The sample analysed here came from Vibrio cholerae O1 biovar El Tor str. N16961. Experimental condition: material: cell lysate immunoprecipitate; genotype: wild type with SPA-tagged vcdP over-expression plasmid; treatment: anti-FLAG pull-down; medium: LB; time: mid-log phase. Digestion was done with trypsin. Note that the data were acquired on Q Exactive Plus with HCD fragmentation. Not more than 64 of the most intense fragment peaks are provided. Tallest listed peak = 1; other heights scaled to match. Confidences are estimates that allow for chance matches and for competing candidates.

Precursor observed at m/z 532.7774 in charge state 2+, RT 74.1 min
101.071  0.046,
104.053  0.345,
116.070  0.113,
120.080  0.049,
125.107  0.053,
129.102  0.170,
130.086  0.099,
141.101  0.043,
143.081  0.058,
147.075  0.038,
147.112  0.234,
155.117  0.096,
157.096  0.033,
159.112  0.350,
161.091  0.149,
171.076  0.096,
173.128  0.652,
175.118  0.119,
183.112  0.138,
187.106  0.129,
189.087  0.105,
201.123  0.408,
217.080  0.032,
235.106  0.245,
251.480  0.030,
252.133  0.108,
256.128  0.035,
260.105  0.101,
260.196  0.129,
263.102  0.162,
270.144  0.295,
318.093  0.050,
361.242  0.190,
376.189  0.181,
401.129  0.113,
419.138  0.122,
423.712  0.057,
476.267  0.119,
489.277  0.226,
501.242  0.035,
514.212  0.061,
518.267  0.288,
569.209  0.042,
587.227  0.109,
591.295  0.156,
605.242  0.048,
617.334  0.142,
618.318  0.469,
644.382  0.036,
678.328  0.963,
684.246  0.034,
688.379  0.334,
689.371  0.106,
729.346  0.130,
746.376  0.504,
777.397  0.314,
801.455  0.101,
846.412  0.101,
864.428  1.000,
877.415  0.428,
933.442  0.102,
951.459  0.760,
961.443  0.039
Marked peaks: y1 = 147.112, y2 = 260.196, y3 = 361.242, y4 = 476.267, y5 = 591.295, y6 = 678.328, y7 = 777.397, y8 = 864.428, y9 = 951.459, b2 = 201.123, y1-H2O = 129.102, y1-NH3 = 130.086, y8-H2O = 846.412, y8-H2O++ = 423.712, y9-H2O = 933.442, b2-H2O = 183.112, b3-H2O = 270.144, a2 = 173.128, int(SV-CO) = 159.112, int(SV) = 187.106, int(DT-CO) = 189.087, int(DT) = 217.080, int(SDD) = 318.093, int(SDDT) = 419.138
Peptide call: LSSVSDDTIK - almost certain, 99%
Modifications: none | Elemental formula: C44H77N11O19 | Theoretical neutral mass: 1063.5397 Da | Matched intensity: 56% | Bond coverage: 9 of 9 | From protein: Acyl protein synthase/acyl-CoA reductase RfbN (VC_0251, Q9KV99)